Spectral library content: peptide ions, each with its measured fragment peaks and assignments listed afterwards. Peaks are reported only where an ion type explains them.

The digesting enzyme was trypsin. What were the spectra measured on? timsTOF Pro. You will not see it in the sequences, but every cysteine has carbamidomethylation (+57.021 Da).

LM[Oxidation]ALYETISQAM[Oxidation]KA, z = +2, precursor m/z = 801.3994
332.162 97 b3
417.251 34 a4
436.217 27 y4
445.243 40 b4
587.310 27 y6-CH4SO
651.311 74 y6
700.398 15 y7-CH4SO
838.399 23 b7
865.445 19 y8
930.487 27 y9-CH4SO
976.484 14 y9-H2O
994.483 86 y9
1093.553 18 y10-CH4SO
1157.548 100 y10
1270.625 46 y11
1341.678 29 y12
Reliability: 99%

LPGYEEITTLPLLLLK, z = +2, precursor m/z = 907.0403
373.281 1 y3
403.232 1 a4
431.228 2 b4
447.185 2 int. PGYE
560.267 4 b5
576.226 2 int. PGYEE
671.299 1 b6-H2O
689.314 5 b6
696.498 7 y6
802.394 4 b7
809.583 2 y7
850.497 8 y15++
910.630 3 y8
1004.497 1 b9
1011.679 8 y9
1099.564 2 b10-H2O
1117.575 2 b10
1124.768 3 y10
1214.627 4 b11
1440.791 3 b13
1553.878 2 b14
1699.987 16 y15
1813.068 100 precursor
Reliability: 99%